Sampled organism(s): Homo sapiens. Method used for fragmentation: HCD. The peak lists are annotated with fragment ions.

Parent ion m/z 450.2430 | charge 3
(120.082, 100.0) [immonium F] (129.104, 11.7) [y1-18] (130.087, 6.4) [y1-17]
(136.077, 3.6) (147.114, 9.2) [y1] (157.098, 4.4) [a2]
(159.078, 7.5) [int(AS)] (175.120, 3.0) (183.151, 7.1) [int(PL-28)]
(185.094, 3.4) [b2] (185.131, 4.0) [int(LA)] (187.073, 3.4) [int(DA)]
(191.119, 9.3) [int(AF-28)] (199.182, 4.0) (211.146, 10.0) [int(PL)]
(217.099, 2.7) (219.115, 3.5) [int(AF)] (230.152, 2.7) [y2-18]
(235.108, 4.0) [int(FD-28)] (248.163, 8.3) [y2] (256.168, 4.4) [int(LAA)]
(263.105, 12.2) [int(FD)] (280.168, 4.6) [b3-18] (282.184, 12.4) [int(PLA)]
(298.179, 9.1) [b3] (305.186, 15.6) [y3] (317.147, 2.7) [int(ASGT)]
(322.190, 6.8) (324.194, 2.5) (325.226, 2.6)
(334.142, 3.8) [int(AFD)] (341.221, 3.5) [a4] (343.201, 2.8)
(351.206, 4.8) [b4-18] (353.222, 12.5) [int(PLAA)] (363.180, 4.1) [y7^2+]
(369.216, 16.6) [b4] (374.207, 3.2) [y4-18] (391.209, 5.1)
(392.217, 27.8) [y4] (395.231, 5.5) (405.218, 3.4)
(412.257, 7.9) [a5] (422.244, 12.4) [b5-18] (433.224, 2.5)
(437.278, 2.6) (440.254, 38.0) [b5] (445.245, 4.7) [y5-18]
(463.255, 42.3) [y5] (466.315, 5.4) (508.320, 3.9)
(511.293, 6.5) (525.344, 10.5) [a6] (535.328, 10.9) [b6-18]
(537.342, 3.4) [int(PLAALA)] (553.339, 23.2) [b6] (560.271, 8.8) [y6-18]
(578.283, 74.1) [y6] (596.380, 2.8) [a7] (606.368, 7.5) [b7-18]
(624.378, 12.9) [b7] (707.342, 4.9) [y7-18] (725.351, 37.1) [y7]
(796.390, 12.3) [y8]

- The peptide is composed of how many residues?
  14 residues.

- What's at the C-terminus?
  Lysine (K)

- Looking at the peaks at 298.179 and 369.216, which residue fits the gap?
  That is a gap of 71.037, so it matches alanine (A) (residue mass 71.037).

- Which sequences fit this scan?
  SPLAALAFDASGTK
Confidence in the match: 99%
Other contenders: none in contention

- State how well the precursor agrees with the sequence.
  With a calculated m/z of 450.2418, the error comes to +2.8 ppm.